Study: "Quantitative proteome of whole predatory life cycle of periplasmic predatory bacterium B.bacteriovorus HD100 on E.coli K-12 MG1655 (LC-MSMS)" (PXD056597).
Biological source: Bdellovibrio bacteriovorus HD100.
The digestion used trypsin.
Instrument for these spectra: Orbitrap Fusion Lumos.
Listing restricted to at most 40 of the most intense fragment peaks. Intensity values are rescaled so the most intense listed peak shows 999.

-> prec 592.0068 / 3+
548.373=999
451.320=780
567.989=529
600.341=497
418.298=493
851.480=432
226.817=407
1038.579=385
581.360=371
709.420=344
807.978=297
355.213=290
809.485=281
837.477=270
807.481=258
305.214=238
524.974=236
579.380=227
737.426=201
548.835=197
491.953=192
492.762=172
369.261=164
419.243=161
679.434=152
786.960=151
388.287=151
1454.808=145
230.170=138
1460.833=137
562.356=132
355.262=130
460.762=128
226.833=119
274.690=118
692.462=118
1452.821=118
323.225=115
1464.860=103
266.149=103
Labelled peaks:
| m/z | ion |
|---|---|
| 451.320 | y1 +K[+304.2071] |
| 548.373 | y2 +P |
| 274.690 | y2^2+ |
| 418.298 | b1 +[+304.2071]-I |
| 581.360 | b2 +Y |
| 709.420 | b3 +Q |
| 837.477 | b4 +Q |
| 460.762 | y5-NH3^2+ |
| 809.485 | a4 |
| 305.214 | intact tag |
ID: [+304.2071]-IYQQM[+15.9949]LEPK[+304.2071] 99%
Elemental formula: C68[13C]14H134N14[15N]4O22S | Mass error: -0.3 ppm | Protein match: NADH-quinone oxidoreductase subunit B (nuoB, Q6MIR4) | Residues: 105-113 | Organism: Bdellovibrio bacteriovorus | Observed mass: 1772.999 Da | Order not shown by the fragments: M5-E7